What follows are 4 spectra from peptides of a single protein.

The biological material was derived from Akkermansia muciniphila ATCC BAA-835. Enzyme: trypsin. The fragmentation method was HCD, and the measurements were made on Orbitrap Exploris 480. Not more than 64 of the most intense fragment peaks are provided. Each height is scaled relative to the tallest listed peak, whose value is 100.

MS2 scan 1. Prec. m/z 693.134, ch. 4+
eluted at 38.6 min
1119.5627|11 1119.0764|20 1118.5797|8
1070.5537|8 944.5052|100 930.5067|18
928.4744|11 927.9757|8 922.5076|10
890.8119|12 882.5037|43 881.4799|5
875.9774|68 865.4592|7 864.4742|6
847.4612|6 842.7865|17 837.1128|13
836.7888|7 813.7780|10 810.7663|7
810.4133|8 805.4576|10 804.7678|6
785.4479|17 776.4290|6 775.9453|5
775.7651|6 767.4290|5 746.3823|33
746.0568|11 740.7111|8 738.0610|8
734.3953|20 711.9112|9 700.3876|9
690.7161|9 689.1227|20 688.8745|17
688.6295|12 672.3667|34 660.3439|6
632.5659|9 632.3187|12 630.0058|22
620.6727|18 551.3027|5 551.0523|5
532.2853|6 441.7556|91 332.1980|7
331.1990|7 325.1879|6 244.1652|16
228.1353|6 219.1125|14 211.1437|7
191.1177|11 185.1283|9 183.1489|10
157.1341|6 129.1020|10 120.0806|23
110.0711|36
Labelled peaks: 244.1652 y2, 331.1990 y3, 672.3667 y6, 785.4479 y7, 882.5037 y8, 441.7556 y8^2, 734.3953 y20^3, 890.8119 y25^3, 228.1353 b3, 711.9112 b13^2, 776.4290 b14^2, 847.4612 b16^2, 875.9774 b17^2, 944.5052 b18^2, 630.0058 b18^3, 738.0610 b21^3, 775.7651 b22^3, 813.7780 b23^3, 842.7865 b24^3, 767.4290 y7-H2O, 864.4742 y16-H2O^2, 129.1020 a2, 688.6295 p-H2O^4, 688.8745 p-NH3^4, 157.1341 int. AI-CO, 183.1489 int. PL-CO, 185.1283 int. AI, 211.1437 int. PL, 325.1879 int. PLN, 110.0711 immonium H, 689.1227 p-NH3^4 iso1
First choice: VGAIIDGLRERIEEAAGHPLNLNSPK
Certainty: 99%
Not ruled out: none close

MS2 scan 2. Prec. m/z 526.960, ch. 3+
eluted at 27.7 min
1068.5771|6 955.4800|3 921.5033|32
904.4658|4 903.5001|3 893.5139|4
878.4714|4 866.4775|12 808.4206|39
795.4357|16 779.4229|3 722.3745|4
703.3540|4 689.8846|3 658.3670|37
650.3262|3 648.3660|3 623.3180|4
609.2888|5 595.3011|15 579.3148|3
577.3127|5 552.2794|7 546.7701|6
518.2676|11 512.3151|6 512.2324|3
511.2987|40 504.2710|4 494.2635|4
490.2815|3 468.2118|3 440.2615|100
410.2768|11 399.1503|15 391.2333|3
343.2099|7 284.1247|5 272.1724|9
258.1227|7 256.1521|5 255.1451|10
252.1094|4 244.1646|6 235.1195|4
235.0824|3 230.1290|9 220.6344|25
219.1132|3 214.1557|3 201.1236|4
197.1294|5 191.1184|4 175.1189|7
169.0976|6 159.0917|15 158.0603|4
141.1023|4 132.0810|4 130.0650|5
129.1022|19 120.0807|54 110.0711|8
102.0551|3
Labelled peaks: 175.1189 y1, 272.1724 y2, 343.2099 y3, 440.2615 y4, 220.6344 y4^2, 511.2987 y5, 256.1521 y5^2, 658.3670 y6, 410.2768 b4, 808.4206 b8, 921.5033 b9, 1068.5771 b10, 255.1451 y2-NH3, 197.1294 b4-NH3^2, 903.5001 b9-H2O, 893.5139 a9, 141.1023 int. AP-CO, 169.0976 int. AP, 191.1184 int. FA-CO, 219.1132 int. FA, 284.1247 int. PAD, 399.1503 int. PADD, 494.2635 int. PLPAD, 512.2324 int. PADDL, 609.2888 int. PLPADD, 120.0807 immonium F
First choice: KAPLPADDLFAPAPR
Certainty: 99%
Not ruled out: none close

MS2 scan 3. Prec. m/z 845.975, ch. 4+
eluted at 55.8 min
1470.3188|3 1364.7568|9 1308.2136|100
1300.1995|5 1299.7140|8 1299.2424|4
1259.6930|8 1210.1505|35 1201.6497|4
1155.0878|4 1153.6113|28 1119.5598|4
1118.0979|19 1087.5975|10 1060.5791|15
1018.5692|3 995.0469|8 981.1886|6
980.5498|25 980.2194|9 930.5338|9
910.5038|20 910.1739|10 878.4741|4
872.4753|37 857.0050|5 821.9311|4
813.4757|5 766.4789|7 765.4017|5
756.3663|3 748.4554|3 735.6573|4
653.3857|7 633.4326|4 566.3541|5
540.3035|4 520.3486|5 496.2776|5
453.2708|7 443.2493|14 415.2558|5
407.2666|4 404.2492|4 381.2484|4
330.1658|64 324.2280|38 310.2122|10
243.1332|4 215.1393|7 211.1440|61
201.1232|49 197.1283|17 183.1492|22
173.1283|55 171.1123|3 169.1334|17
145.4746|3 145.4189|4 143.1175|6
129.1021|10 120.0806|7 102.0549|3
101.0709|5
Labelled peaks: 404.2492 y4, 1087.5975 y10, 813.4757 y15^2, 857.0050 y16^2, 930.5338 y17^2, 995.0469 y18^2, 1060.5791 y19^2, 1118.0979 y20^2, 1153.6113 y21^2, 1210.1505 y22^2, 1259.6930 y23^2, 1308.2136 y24^2, 872.4753 y24^3, 1364.7568 y25^2, 910.1739 y25^3, 980.2194 y27^3, 201.1232 b2, 330.1658 b3, 443.2493 b4, 540.3035 b5, 653.3857 b6, 766.4789 b7, 129.1021 y1-H2O, 1201.6497 y22-NH3^2, 1299.7140 y24-NH3^2, 748.4554 b7-H2O, 173.1283 a2, 415.2558 a4, 143.1175 int. GI-CO, 169.1334 int. PV-CO, 171.1123 int. GI, 183.1492 int. LP-CO, 197.1283 int. PV, 211.1440 int. LP, 215.1393 int. EL-CO, 243.1332 int. EL, 310.2122 int. LPV, 324.2280 int. LPL, 381.2484 int. PVLA, 453.2708 int. ELPL, 496.2776 int. PVLAD, 520.3486 int. PLLPV, 633.4326 int. PLLPVL, 102.0549 immonium E, 120.0806 immonium F, 910.5038 y25^3 iso1, 980.5498 y27^3 iso1
First choice: TVELPLLPVLADMEFSGIRVLPESLEKASVK
Certainty: 99%
Not ruled out: none close

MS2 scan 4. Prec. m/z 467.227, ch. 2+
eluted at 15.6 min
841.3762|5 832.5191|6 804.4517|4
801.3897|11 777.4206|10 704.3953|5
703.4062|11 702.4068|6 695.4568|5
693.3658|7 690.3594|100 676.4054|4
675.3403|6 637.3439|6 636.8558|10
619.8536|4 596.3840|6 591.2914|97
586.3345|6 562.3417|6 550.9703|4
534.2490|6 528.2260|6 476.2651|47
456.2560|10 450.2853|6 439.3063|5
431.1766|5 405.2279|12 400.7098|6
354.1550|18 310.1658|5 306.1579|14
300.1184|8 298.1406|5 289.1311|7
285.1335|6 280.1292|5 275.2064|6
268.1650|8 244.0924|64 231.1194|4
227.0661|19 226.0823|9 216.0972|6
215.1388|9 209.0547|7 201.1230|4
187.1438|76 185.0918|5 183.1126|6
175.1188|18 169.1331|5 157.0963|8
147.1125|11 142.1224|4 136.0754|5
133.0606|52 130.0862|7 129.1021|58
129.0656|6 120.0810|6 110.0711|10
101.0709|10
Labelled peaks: 175.1188 y1, 306.1579 y2, 405.2279 y3, 476.2651 y4, 591.2914 y5, 690.3594 y6, 244.0924 b2, 289.1311 y2-NH3, 801.3897 y7-NH3, 400.7098 y7-H2O^2, 226.0823 b2-H2O, 227.0661 b2-NH3, 216.0972 a2, 101.0709 immonium Q
First choice: DQVDAVMR
Certainty: 99%
Not ruled out: none close

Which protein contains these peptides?
DNA polymerase I (polA, B2UNN5).

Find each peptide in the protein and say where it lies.
KAPLPADDLFAPAPR (302-316), TVELPLLPVLADMEFSGIRVLPESLEKASVK (544-574), VGAIIDGLRERIEEAAGHPLNLNSPK (575-600), DQVDAVMR (765-772).

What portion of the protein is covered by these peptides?
Together they cover 80 out of 945 residues (8%).